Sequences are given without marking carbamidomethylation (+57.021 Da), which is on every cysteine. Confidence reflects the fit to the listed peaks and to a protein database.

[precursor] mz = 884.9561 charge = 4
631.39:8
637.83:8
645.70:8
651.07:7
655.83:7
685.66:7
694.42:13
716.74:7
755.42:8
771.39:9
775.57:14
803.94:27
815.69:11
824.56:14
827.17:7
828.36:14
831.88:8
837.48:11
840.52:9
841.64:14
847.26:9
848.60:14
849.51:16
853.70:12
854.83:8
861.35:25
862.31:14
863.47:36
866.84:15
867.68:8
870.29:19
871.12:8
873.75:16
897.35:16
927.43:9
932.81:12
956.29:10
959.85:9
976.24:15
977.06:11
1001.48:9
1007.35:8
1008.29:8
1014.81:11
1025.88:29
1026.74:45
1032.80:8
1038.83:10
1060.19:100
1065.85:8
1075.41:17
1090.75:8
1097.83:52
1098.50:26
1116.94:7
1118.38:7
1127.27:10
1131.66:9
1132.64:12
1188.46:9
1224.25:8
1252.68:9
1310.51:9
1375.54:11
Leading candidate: NMITGAAQMDGAILVVSAADGPMPQTREHILLSK at M+1, 55% / N[+0.9840]MITGAAQMDGAILVVSAADGPMPQTREHILLSK, 10% / NMITGAAQMDGAILVVSAADGPMPQ[+0.9840]TREHILLSK, 5% / another sequence or form, 30%
Labelled peaks for the first candidate:
631.39 → a7
651.07 → y18³⁺
775.57 → y13²⁺
863.47 → b18-H2O²⁺
873.75 → y25³⁺
932.81 → y17²⁺
976.24 → y18²⁺
1025.88 → y19²⁺
1060.19 → y31³⁺
1075.41 → y20²⁺
1097.83 → y32³⁺
1131.66 → y21²⁺
1188.46 → y22²⁺
1252.68 → y24²⁺
1375.54 → y26²⁺

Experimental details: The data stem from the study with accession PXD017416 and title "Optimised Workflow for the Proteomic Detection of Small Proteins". Species of origin: Bacillus subtilis subsp. subtilis str. 168. Sample details: strain: 168 trp+; material: cells; extract: Lys-C digest; method: LTQ Orbitrap Elite, CID. Fragmentation used: CID. Fragment tolerance: 0.5 m/z.